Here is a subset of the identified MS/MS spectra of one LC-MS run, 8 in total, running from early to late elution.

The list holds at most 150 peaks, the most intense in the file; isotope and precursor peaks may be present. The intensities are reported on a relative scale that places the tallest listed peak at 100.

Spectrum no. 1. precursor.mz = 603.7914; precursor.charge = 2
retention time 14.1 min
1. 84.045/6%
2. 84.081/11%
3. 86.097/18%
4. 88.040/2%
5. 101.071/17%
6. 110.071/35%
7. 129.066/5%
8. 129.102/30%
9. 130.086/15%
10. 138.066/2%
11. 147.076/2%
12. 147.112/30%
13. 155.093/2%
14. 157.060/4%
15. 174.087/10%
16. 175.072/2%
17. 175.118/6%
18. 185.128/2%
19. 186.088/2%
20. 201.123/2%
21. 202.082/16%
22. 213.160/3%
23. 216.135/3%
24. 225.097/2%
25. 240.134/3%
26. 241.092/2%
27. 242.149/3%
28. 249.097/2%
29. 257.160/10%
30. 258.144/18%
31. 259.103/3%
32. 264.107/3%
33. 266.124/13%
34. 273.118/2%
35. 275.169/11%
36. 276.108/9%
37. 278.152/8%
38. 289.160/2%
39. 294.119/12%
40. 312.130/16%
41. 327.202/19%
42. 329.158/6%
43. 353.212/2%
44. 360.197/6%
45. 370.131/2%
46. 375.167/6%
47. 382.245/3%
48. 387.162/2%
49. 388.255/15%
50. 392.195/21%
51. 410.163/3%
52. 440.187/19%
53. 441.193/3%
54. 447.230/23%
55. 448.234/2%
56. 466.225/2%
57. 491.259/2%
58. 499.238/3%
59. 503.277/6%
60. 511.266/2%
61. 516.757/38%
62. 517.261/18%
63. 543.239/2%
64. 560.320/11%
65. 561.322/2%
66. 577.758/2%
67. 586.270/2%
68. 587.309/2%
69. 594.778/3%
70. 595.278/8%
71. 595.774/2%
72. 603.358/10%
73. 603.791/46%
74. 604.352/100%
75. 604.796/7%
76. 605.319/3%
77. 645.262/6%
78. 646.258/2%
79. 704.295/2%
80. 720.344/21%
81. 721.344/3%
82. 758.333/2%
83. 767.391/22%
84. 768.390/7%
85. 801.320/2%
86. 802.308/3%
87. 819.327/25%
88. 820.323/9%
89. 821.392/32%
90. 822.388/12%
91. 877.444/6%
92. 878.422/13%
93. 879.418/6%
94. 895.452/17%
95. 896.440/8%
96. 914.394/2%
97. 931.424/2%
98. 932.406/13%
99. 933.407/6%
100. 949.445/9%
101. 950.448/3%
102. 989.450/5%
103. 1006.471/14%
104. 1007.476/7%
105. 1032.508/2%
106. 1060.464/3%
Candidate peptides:
1) SSHQYTDIQK: 0.99
What each peak is:
84.045 immonium Q-NH3
84.081 immonium K-NH3
86.097 immonium L/I
88.040 immonium D
101.071 immonium Q
110.071 immonium H
129.102 y1-H2O
130.086 y1-NH3
147.076 a2
147.112 y1
157.060 b2-H2O
175.072 b2
225.097 internal-SH
242.149 internal-IQ
257.160 y2-H2O
258.144 y2-NH3
266.124 internal-HQ
275.169 y2
294.119 b3-H2O
312.130 b3
388.255 y3
410.163 b7²⁺
440.187 b4
441.193 b4 iso1
503.277 y4
516.757 y8²⁺
517.261 y8²⁺ iso1
587.309 y5-NH3
594.778 precursor-H2O²⁺
595.278 precursor-NH3²⁺
595.774 precursor-NH3²⁺ iso1
603.791 precursor²⁺
704.295 b6
767.391 y6
768.390 y6 iso1
801.320 b7-H2O
802.308 b7-NH3
819.327 b7
820.323 b7 iso1
877.444 y7-H2O
878.422 y7-NH3
879.418 y7-NH3 iso1
895.452 y7
914.394 b8-H2O
932.406 b8
933.407 b8 iso1
1032.508 y8
1060.464 b9
Probably co-isolated: NSGQTC[Carbamidomethyl]ISANR (2+), giving y1 175.118, b2 202.082, b3 259.103, y2 289.160, y3 360.197, b4 387.162, y4 447.230, y6 720.344, y7 821.392, y8 949.445, y9 1006.471

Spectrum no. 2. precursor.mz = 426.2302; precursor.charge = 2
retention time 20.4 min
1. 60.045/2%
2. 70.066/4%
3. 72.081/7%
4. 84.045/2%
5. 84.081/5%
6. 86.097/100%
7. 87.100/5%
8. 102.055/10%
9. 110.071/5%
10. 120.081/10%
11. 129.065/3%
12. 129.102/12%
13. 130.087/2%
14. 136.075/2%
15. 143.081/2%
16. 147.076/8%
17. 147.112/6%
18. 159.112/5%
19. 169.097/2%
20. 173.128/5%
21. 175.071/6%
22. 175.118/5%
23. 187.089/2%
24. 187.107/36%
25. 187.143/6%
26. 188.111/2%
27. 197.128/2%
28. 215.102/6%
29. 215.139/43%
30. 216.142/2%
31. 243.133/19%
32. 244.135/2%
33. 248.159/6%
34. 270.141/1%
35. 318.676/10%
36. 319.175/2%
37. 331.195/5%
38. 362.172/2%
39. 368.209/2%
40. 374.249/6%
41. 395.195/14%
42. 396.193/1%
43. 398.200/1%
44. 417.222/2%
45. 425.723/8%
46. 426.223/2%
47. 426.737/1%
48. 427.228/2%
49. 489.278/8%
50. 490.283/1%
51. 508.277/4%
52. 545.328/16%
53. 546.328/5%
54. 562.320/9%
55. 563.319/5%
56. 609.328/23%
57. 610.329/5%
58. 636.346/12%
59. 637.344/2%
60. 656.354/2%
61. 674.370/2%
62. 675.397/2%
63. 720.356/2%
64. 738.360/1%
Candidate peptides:
1) LETIM[Oxidation]TK: 0.99
What each peak is:
84.045 immonium E-H2O
84.081 immonium K-NH3
86.097 immonium L/I
87.100 immonium L/I iso1
102.055 immonium E
129.102 y1-H2O
130.087 y1-NH3
147.112 y1
215.139 a2
216.142 a2 iso1
243.133 b2
244.135 b2 iso1
248.159 y2
331.195 y3-CH4SO
362.172 internal-TIM[Oxidation]
395.195 y3
417.222 precursor-H2O²⁺
508.277 y4
545.328 y5-CH4SO
546.328 y5-CH4SO iso1
609.328 y5
610.329 y5 iso1
674.370 y6-CH4SO
720.356 y6-H2O
738.360 y6

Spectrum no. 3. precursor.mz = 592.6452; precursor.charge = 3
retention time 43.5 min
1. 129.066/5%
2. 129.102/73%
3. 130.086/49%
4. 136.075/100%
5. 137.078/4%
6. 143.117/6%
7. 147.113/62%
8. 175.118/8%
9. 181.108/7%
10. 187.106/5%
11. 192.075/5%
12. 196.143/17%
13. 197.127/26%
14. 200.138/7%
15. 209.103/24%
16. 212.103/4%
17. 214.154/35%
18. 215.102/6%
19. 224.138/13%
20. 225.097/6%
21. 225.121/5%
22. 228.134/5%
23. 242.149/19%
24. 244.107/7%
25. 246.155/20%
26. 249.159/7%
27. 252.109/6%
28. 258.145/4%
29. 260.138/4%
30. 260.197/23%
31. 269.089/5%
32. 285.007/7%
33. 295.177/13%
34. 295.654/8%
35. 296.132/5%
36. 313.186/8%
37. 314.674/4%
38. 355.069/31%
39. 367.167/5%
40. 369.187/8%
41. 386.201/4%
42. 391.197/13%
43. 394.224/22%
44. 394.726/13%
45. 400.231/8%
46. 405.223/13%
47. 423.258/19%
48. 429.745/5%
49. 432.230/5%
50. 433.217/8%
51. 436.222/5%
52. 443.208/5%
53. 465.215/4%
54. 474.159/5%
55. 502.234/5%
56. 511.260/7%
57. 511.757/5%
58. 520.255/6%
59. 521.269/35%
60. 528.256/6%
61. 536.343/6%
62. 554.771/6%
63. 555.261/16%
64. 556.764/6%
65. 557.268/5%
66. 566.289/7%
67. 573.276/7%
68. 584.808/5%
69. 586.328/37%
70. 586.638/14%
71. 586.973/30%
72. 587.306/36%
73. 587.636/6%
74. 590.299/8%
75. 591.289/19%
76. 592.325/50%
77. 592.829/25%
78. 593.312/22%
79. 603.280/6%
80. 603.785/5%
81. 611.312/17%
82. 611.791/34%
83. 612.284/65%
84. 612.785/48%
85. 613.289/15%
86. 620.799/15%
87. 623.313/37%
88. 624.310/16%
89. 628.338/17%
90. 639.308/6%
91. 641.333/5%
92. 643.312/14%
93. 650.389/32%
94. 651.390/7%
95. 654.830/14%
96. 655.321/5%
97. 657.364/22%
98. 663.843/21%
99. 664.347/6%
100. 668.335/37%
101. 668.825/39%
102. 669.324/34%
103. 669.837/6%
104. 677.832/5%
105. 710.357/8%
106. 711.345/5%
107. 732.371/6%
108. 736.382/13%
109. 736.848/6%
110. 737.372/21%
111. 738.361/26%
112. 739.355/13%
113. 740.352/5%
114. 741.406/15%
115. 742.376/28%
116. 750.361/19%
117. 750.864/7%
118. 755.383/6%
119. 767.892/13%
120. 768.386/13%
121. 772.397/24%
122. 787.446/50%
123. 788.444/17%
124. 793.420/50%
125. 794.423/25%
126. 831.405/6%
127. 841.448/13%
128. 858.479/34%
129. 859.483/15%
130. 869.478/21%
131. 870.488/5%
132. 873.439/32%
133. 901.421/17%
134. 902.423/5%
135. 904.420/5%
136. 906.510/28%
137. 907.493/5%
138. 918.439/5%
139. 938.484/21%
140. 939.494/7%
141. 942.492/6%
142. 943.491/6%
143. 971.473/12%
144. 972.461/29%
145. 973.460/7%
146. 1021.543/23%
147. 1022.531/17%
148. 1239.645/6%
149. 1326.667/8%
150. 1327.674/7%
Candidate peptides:
1) QLAHSAFYAHNIYLK: 0.99
What each peak is:
129.102 y1-H2O
130.086 y1-NH3
136.075 immonium Y
137.078 immonium Y iso1
147.113 y1
181.108 internal-AH-CO
200.138 internal-NI-CO
209.103 internal-AH
214.154 a2
224.138 b2-H2O
225.097 internal-HS
225.121 b2-NH3
228.134 internal-NI
242.149 b2
252.109 internal-HN
260.138 b5-H2O²⁺
260.197 y2
295.177 b3-H2O
295.654 b6-H2O²⁺
296.132 internal-AHS
313.186 b3
369.187 b7-H2O²⁺
391.197 internal-NIY
394.224 y6²⁺
394.726 y6²⁺ iso1
423.258 y3
429.745 y7²⁺
432.230 b4-H2O
433.217 b4-NH3
520.255 b5-NH3
528.256 internal-HNIY
536.343 y4
554.771 b10-H2O²⁺
555.261 b10-NH3²⁺
584.808 y9²⁺
586.638 precursor-H2O³⁺
586.973 precursor-NH3³⁺
587.306 precursor-NH3³⁺ iso1
587.636 precursor-NH3³⁺ iso2
590.299 b6-H2O
611.791 b11-H2O²⁺
612.284 b11-NH3²⁺
612.785 b11-NH3²⁺ iso1
613.289 b11-NH3²⁺ iso2
620.799 b11²⁺
650.389 y5
651.390 y5 iso1
654.830 y11-H2O²⁺
663.843 y11²⁺
664.347 y11²⁺ iso1
668.335 b12-H2O²⁺
668.825 b12-NH3²⁺
669.324 b12-NH3²⁺ iso1
732.371 y12²⁺
737.372 b7-H2O
738.361 b7-NH3
750.361 b13-NH3²⁺
750.864 b13-NH3²⁺ iso1
755.383 b7
767.892 y13²⁺
787.446 y6
788.444 y6 iso1
841.448 y7-NH3
858.479 y7
859.483 y7 iso1
901.421 b8-NH3
902.423 b8-NH3 iso1
918.439 b8
971.473 b9-H2O
972.461 b9-NH3
973.460 b9-NH3 iso1
1021.543 y8
1239.645 y10
1326.667 y11
1327.674 y11 iso1

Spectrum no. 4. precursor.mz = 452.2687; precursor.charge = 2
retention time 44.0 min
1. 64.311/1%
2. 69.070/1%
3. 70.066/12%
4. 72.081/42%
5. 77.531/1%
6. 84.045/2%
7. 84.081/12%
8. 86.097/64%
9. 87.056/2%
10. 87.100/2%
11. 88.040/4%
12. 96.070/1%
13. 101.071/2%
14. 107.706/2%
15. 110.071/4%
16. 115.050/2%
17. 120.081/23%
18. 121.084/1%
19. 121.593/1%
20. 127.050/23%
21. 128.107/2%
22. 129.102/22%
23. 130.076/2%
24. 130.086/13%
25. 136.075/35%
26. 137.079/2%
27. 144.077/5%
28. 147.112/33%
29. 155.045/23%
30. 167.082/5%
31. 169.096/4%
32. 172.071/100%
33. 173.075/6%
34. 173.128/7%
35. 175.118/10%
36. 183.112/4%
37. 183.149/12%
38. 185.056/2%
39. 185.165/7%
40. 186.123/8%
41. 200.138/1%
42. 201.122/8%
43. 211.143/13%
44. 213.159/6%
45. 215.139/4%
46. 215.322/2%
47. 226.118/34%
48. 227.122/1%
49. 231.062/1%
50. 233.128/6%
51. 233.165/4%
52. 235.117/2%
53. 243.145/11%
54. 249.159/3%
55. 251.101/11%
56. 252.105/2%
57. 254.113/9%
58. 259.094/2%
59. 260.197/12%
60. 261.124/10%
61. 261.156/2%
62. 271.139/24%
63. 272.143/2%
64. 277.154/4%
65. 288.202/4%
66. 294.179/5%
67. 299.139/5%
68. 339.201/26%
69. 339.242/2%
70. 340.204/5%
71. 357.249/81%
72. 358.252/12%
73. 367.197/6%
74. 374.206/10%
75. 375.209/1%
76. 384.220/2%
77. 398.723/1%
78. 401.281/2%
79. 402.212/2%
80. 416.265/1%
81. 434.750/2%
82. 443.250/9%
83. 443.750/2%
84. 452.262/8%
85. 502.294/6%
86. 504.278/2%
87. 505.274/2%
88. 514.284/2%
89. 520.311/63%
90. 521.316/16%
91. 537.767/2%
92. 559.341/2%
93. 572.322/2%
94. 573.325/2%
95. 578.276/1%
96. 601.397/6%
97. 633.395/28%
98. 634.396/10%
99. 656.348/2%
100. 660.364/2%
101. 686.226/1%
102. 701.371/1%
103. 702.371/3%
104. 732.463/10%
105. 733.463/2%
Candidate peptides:
1) GNVLYPIK: 0.99
What each peak is:
70.066 immonium P
72.081 immonium V
84.081 immonium K-NH3
86.097 immonium L/I
87.056 immonium N
87.100 immonium L/I iso1
129.102 y1-H2O
130.086 y1-NH3
136.075 immonium Y
137.079 immonium Y iso1
144.077 a2
147.112 y1
155.045 b2-NH3
172.071 b2
173.075 b2 iso1
183.149 internal-PI-CO
185.165 internal-VL-CO
211.143 internal-PI
213.159 internal-VL
233.128 internal-YP-CO
243.145 a3
249.159 internal-LY-CO
254.113 b3-NH3
260.197 y2
261.124 internal-YP
271.139 b3
272.143 b3 iso1
277.154 internal-LY
357.249 y3
358.252 y3 iso1
367.197 b4-NH3
374.206 internal-LYP
375.209 internal-LYP iso1
384.220 b4
520.311 y4
521.316 y4 iso1
633.395 y5
634.396 y5 iso1
732.463 y6
733.463 y6 iso1

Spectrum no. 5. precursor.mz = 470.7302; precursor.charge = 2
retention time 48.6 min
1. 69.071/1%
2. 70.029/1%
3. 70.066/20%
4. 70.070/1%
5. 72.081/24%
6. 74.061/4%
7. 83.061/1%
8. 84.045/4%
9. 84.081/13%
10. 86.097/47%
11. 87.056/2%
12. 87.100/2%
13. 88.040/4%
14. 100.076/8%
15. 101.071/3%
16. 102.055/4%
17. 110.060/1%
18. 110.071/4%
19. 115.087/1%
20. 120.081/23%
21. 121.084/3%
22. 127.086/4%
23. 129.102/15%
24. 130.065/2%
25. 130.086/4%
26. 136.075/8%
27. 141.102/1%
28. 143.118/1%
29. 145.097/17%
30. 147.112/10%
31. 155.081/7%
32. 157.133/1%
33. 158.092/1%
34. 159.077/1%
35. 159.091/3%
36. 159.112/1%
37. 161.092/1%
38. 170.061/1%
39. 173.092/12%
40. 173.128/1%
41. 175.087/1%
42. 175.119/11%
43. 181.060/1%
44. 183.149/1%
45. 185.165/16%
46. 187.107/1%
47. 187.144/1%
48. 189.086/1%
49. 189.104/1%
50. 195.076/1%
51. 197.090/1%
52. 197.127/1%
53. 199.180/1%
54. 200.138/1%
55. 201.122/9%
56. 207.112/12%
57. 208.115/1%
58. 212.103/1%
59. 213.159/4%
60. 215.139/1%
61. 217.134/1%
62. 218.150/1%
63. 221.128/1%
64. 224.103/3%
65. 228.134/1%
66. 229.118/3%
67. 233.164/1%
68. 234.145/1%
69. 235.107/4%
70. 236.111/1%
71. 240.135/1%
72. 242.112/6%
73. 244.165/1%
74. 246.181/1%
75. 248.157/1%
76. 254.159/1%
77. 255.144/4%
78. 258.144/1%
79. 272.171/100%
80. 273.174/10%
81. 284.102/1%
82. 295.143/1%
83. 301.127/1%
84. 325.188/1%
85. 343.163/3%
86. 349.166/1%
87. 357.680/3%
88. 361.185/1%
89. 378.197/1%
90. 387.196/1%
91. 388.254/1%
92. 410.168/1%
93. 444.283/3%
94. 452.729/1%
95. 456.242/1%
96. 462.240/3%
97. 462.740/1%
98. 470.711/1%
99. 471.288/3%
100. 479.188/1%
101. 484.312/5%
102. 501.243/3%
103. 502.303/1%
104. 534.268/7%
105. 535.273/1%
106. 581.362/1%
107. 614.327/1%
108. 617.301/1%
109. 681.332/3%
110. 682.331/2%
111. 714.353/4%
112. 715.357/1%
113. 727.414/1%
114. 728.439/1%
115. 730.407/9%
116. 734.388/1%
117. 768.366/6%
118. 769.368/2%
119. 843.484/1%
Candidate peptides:
1) ATSFFDPR: 0.99
What each peak is:
70.066 immonium P
74.061 immonium T
88.040 immonium D
120.081 immonium F
121.084 immonium F iso1
145.097 a2
155.081 b2-H2O
158.092 y1-NH3
161.092 internal-TS-CO
173.092 b2
175.119 y1
189.086 internal-TS
207.112 internal-SF-CO
208.115 internal-SF-CO iso1
235.107 internal-SF
236.111 internal-SF iso1
242.112 b3-H2O
254.159 y2-H2O
255.144 y2-NH3
272.171 y2
273.174 y2 iso1
295.143 internal-FF
387.196 y3
410.168 internal-FFD
534.268 y4
535.273 y4 iso1
681.332 y5
682.331 y5 iso1
768.366 y6
769.368 y6 iso1

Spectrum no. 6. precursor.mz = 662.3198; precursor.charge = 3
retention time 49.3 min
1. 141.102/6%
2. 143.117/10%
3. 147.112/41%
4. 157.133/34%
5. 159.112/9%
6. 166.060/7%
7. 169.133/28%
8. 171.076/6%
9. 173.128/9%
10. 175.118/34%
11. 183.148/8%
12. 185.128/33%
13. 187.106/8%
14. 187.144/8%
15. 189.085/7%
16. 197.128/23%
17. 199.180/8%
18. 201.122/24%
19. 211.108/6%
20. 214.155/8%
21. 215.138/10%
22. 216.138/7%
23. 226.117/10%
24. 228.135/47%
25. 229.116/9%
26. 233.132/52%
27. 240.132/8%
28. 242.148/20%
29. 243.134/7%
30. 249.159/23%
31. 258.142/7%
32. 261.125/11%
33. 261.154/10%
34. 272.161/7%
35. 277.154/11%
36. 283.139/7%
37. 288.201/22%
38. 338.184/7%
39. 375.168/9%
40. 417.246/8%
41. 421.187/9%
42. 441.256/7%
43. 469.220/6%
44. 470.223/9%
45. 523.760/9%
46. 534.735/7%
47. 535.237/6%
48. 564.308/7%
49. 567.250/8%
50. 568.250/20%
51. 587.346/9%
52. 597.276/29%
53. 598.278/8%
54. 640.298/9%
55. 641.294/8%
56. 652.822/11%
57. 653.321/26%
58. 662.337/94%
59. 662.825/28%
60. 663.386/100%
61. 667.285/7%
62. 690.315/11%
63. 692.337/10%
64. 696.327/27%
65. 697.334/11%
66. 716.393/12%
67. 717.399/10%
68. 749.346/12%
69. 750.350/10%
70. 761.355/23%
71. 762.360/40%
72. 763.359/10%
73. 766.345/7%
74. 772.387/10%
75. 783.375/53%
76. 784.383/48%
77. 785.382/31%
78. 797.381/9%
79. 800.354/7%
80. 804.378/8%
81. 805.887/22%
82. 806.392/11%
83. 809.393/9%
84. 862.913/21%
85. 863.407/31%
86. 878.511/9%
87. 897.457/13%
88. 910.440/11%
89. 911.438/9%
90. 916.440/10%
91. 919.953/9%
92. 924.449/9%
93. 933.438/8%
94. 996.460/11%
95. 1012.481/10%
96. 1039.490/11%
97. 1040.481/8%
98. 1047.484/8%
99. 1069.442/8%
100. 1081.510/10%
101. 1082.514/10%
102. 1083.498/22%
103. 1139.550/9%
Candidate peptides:
1) M[Oxidation]LNLNSEKETLQFC[Carbamidomethyl]NK: 0.99
What each peak is:
147.112 y1
197.128 b2-CH4SO
233.132 a2
261.125 b2
261.154 y2
375.168 b3
421.187 y3
568.250 y4
640.298 y10-NH3²⁺
692.337 y11²⁺
696.327 y5
697.334 y5 iso1
749.346 y12²⁺
797.381 y13-NH3²⁺
800.354 b7-H2O
805.887 y13²⁺
806.392 y13²⁺ iso1
809.393 y6
862.913 b14²⁺
863.407 b14²⁺ iso1
910.440 y7
911.438 y7 iso1
1039.490 y8

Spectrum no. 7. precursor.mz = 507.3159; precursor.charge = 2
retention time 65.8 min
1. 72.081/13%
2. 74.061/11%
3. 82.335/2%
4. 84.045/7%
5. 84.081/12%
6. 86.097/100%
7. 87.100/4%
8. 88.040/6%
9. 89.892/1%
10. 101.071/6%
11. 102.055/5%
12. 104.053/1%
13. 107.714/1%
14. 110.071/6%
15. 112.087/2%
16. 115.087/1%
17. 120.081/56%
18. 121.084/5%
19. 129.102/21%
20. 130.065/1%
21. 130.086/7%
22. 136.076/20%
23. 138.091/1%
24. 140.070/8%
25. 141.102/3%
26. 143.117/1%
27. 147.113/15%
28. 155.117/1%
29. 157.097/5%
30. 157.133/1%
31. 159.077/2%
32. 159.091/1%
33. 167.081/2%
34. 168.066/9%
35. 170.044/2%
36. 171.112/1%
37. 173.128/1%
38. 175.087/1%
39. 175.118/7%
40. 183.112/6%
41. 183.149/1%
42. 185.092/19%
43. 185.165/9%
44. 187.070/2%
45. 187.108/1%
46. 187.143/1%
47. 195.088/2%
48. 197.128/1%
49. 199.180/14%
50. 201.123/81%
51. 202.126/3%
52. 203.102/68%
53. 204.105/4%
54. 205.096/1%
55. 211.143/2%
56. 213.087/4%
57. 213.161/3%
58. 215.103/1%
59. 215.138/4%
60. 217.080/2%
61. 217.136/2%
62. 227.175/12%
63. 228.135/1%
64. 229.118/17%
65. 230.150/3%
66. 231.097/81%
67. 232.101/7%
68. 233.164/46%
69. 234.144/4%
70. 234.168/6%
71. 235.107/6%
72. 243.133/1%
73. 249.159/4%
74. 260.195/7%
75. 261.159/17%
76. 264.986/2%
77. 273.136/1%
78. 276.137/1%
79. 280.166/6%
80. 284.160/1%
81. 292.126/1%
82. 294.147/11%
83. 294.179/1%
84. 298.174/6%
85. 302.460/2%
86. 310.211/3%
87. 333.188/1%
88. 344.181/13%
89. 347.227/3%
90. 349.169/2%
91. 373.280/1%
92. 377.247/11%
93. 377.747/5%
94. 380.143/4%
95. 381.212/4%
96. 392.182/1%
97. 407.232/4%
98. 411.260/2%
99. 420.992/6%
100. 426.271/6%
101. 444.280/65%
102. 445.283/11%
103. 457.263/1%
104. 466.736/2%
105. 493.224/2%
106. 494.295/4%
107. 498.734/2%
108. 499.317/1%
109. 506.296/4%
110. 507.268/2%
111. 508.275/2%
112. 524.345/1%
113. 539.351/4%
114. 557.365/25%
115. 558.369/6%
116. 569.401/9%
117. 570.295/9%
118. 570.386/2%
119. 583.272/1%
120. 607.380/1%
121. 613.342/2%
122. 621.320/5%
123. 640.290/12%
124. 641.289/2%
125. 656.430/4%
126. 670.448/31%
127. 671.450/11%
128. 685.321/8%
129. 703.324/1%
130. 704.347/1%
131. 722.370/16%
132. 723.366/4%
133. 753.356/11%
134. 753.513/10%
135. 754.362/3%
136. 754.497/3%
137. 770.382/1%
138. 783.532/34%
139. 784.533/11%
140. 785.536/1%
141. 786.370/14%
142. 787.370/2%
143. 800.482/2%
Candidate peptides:
1) TEIILPSLK: 0.99
What each peak is:
74.061 a1
84.045 immonium E-H2O
84.081 immonium K-NH3
86.097 immonium L/I
87.100 immonium L/I iso1
102.055 immonium E
129.102 y1-H2O
130.086 y1-NH3
147.113 y1
157.097 internal-PS-CO
167.081 internal-PS-H2O
173.128 internal-SL-CO
183.112 internal-SL-H2O
183.149 internal-LP-CO
185.092 internal-PS
199.180 internal-II-CO
201.123 internal-SL
202.126 internal-SL iso1
203.102 a2
204.105 a2 iso1
211.143 internal-LP
213.087 b2-H2O
215.138 internal-EI-CO
227.175 internal-II
231.097 b2
232.101 b2 iso1
243.133 internal-EI
260.195 y2
280.166 internal-LPS-H2O
298.174 internal-LPS
344.181 b3
347.227 y3
411.260 internal-ILPS
426.271 y4-H2O
444.280 y4
445.283 y4 iso1
457.263 b4
539.351 y5-H2O
557.365 y5
558.369 y5 iso1
670.448 y6
671.450 y6 iso1
783.532 y7
784.533 y7 iso1
785.536 y7 iso2

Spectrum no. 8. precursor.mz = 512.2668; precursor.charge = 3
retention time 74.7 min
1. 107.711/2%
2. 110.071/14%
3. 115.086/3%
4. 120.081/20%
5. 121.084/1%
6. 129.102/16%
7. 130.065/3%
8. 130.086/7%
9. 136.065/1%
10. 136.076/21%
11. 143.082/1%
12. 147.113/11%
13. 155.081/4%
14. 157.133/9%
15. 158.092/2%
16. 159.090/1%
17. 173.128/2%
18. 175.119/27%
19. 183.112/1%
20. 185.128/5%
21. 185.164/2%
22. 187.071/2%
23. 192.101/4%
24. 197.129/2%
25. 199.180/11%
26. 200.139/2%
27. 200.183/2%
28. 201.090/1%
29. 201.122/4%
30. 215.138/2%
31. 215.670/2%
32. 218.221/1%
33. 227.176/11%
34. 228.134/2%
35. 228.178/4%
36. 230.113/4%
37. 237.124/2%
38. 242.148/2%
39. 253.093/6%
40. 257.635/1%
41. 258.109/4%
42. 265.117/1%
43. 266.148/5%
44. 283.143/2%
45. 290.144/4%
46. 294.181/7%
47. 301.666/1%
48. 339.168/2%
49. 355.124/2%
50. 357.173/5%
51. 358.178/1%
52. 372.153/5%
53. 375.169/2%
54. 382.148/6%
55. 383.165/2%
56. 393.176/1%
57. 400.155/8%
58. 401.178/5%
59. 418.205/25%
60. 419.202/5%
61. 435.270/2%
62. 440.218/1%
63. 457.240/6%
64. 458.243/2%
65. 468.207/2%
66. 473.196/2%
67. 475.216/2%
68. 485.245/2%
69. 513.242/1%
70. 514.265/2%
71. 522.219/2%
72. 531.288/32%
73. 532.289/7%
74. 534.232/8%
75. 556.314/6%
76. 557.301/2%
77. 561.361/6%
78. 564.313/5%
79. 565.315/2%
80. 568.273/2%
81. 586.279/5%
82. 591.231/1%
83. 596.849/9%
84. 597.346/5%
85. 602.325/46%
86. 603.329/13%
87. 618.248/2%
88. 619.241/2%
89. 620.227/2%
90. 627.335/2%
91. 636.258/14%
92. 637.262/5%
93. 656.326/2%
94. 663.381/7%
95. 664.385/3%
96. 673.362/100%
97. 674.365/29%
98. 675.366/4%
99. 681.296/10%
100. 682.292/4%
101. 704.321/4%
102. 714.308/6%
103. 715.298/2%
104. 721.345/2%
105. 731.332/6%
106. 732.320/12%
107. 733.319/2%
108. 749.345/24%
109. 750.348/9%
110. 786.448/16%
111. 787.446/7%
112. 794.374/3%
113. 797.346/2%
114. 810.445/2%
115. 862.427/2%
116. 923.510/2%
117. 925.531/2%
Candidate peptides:
1) YTQENLLAALQDR: 0.99
What each peak is:
115.086 internal-AA-CO
136.076 immonium Y
143.082 internal-AA
157.133 internal-LA-CO
158.092 y1-NH3
175.119 y1
185.128 internal-LA
199.180 internal-LL-CO
200.139 internal-NL-CO
200.183 internal-LL-CO iso1
201.090 y3-NH3²⁺
227.176 internal-LL
228.134 internal-NL
228.178 internal-LL iso1
230.113 internal-TQ
237.124 a2
242.148 internal-LQ
257.635 y4-NH3²⁺
258.109 internal-QE
265.117 b2
266.148 y4²⁺
290.144 y2
301.666 y5²⁺
339.168 internal-ENL-H2O
357.173 internal-ENL
358.178 internal-ENL iso1
372.153 internal-QEN
375.169 b3-H2O
393.176 b3
401.178 y3-NH3
418.205 y3
473.196 internal-TQEN
514.265 y4-NH3
522.219 b4
531.288 y4
532.289 y4 iso1
602.325 y5
603.329 y5 iso1
618.248 b5-H2O
619.241 b5-NH3
636.258 b5
637.262 b5 iso1
673.362 y6
674.365 y6 iso1
675.366 y6 iso2
731.332 b6-H2O
732.320 b6-NH3
733.319 b6-NH3 iso1
749.345 b6
750.348 b6 iso1
786.448 y7
787.446 y7 iso1
862.427 b7

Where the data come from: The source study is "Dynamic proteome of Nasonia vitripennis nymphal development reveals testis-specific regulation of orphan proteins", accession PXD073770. Derived from Nasonia vitripennis. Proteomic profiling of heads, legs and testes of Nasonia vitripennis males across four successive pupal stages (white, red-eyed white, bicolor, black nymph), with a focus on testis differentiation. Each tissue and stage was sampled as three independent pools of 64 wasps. Digestion: trypsin. Note that the instrument was Q Exactive HF.